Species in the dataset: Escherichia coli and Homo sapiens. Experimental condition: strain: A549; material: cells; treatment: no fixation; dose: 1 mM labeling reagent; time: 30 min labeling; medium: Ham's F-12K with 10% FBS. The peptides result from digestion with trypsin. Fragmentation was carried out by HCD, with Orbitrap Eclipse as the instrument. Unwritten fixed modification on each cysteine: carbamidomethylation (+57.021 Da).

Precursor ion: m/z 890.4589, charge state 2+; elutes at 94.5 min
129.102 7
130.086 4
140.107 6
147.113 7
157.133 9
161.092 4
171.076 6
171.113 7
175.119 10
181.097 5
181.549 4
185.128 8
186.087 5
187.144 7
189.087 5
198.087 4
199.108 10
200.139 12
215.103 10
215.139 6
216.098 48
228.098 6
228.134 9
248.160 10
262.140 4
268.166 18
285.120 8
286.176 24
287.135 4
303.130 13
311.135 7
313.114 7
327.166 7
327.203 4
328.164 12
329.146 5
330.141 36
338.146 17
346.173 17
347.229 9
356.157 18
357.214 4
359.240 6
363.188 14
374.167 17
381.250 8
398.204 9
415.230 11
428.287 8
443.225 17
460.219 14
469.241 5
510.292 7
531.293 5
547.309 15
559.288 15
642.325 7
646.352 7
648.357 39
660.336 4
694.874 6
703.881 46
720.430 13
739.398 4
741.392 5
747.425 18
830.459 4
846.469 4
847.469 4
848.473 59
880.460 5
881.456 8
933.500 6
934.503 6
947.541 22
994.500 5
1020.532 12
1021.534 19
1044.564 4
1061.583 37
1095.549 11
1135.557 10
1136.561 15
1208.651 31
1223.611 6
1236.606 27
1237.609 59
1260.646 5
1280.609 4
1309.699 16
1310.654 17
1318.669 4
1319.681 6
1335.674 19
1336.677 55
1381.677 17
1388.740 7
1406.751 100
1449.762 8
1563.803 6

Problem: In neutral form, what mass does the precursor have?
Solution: Taking the proton mass 1.00728 off the m/z and then multiplying by 2 gives 1778.903 Da.

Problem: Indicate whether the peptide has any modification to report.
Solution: Yes. The peptide carries the following: propionylation on K14.

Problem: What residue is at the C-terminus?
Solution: K, lysine.

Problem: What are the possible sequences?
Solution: STGGAPTFNVTVTK[Propionyl]TDK
Estimated confidence: probable

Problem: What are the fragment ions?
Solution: 147.113 y1 | 262.140 y2 | 363.188 y3 | 547.309 y4 | 648.357 y5 | 747.425 y6 | 848.473 y7 | 947.541 y8 | 1061.583 y9 | 531.293 y9(2+) | 1208.651 y10 | 1309.699 y11 | 1406.751 y12 | 703.881 y12(2+) | 739.398 y13(2+) | 189.087 b2 | 303.130 b4 | 374.167 b5 | 129.102 y1-18 | 130.086 y1-17 | 830.459 y7-18 | 1044.564 y9-17 | 646.352 y11-18(2+) | 1388.740 y12-18 | 694.874 y12-18(2+) | 171.076 b2-18 | 228.098 b3-18 | 285.120 b4-18 | 356.157 b5-18 | 161.092 a2 | 346.173 a5 | 881.456 precursor-18(2+) | 186.087 internal GGA | 198.087 internal TGG-18 | 216.098 internal TGG | 287.135 internal TGGA | 327.166 internal GAPT | 460.219 internal PTFN | 559.288 internal PTFNV | 660.336 internal PTFNVT